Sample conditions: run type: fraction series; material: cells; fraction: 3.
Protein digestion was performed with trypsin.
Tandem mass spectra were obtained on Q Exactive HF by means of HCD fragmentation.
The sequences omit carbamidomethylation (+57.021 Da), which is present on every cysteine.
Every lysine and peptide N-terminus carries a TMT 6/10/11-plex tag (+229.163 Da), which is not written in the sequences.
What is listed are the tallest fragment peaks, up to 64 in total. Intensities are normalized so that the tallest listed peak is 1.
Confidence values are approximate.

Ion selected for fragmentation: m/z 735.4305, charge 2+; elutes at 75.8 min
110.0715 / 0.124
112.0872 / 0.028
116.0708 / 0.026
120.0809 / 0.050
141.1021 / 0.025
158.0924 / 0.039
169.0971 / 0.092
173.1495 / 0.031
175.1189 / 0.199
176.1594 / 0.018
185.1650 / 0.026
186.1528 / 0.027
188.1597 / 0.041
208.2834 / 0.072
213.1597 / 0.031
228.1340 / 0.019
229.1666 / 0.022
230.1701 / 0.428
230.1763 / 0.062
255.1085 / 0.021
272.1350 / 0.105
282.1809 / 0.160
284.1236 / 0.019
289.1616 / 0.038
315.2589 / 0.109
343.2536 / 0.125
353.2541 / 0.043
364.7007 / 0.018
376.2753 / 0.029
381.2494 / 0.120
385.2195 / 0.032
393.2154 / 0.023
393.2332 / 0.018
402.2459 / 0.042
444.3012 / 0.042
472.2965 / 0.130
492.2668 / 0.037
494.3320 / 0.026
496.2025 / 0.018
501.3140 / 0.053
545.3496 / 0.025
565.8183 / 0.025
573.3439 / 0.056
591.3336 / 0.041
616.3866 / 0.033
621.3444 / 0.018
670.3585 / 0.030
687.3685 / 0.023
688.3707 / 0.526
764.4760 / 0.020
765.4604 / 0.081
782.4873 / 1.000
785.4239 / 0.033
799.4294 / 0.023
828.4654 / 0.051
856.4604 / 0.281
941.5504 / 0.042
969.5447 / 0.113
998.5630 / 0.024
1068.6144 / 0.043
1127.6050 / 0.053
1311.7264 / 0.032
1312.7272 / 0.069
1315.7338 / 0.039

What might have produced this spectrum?
#1 LETDPAIVINR: secure, 99%

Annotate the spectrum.
imm(R-NH3) 112.09; int. PA-CO 141.10; y1-NH3 158.09; int. PA 169.10; y1 175.12; int. IV-CO 185.17; int. IV 213.16; int. IN 228.13; intact tag 230.17; y2-NH3 272.14; int. PAI 282.18; int. DPA 284.12; y2 289.16; a1 315.26; b1 343.25; int. PAIV 381.25; y3-NH3 385.22; y3 402.25; a2 444.30; b2 472.30; int. PAIVI 494.33; y4 501.31; a3 545.35; b3 573.34; b4-H2O 670.36; b4 688.37; y7-NH3 765.46; y7 782.49; b5 785.42; a6 828.47; b6 856.46; a7 941.55; b7 969.54; y9 998.56; b8 1068.61; y10 1127.61

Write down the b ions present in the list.
b1, b2, b3, b4, b5, b6, b7 and b8.

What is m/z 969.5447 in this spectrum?
It is b7 at m/z 969.5447: the first 7 residues (LETDPAI), charge 1+.

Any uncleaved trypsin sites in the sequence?
No missed cleavages.